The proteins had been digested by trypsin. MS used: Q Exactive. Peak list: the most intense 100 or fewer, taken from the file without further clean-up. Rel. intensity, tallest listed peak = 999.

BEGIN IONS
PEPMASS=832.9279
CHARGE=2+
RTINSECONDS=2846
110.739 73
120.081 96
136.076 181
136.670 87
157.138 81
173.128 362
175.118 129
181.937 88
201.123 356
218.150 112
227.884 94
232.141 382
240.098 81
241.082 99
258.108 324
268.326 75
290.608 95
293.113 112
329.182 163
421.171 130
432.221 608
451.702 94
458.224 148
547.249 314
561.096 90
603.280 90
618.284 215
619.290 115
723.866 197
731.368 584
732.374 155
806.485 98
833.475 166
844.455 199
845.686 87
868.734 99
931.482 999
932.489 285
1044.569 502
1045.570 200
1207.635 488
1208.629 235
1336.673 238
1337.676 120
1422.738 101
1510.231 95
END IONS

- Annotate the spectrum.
  136.08 imm(Y), 173.13 a(2), 175.12 y(1), 201.12 b(2), 232.14 y(2), 240.10 int. QE-18, 258.11 int. QE, 293.11 int. EY, 329.18 b(3), 421.17 int. QEY, 432.22 y(4), 458.22 b(4), 547.25 y(5), 603.28 b(5)-18, 618.28 y(6), 619.29 y(6) 13C, 723.87 y(13)-18^2, 731.37 y(7), 732.37 y(7) 13C, 844.46 y(8), 931.48 y(9), 932.49 y(9) 13C, 1044.57 y(10), 1045.57 y(10) 13C, 1207.64 y(11), 1208.63 y(11) 13C, 1336.67 y(12), 1337.68 y(12) 13C

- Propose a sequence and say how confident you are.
  1. SLQEYLSILAN[Deamidated]AEGR 0.99

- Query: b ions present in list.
  b2, b3 and b4.